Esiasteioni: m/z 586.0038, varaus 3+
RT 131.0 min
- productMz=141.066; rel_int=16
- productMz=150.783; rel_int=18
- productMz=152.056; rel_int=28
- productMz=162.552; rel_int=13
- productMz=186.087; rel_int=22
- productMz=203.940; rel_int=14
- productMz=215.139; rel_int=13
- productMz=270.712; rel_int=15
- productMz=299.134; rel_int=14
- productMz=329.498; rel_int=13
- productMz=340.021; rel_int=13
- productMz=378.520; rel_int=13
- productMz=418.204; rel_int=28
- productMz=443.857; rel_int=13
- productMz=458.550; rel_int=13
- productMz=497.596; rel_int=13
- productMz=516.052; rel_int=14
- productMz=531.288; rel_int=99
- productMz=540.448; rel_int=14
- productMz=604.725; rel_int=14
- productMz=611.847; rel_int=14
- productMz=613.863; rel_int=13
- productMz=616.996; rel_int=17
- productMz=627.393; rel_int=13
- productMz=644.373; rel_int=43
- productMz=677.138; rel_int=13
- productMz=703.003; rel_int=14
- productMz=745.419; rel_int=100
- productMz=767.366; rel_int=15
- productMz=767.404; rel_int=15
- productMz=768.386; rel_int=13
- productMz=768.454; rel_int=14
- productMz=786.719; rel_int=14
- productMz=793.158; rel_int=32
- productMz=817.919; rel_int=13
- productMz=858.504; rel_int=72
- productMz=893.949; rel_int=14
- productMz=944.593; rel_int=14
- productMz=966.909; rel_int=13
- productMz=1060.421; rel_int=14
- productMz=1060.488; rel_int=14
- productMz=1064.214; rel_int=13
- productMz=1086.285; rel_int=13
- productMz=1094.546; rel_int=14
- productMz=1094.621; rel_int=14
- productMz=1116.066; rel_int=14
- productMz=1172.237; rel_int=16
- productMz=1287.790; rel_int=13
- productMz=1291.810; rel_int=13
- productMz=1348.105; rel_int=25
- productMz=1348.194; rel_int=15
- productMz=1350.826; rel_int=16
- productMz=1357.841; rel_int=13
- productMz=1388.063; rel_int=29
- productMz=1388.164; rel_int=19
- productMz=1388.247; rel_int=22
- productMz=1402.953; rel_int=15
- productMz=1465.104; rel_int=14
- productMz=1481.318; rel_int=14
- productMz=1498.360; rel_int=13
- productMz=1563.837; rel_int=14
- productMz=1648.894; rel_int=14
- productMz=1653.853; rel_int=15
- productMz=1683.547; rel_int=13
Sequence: ANSAILNTLLTLINER (90%)
PTMs: none
Calculated monoisotopic mass: 1754.9890 Da
Mass error: +0.3 ppm
Intensity explained: 32%
Bond coverage: 6 of 15
Source protein: AAA+ ATPase domain-containing protein (CHLRE_13g603225v5, A0A2K3D1A4)
Position in protein: 231-246
Observed mass: 1754.990 Da
Order not shown by the fragments: A1-N2, S3-L9, N14-R16
Annotation: b2 at 186.09, y3 at 418.20, y4 at 531.29, y5 at 644.37, y6 at 745.42, b8-H2O at 767.40, b8-NH3 at 768.39, y7 at 858.50, b11-H2O at 1094.62

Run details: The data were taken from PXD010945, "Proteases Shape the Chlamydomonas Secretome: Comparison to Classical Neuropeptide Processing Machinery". Species sampled: Chlamydomonas reinhardtii. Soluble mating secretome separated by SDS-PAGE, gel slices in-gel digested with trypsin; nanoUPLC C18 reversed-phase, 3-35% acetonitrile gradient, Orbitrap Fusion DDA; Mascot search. Enzyme: trypsin. These spectra were measured on Orbitrap Fusion.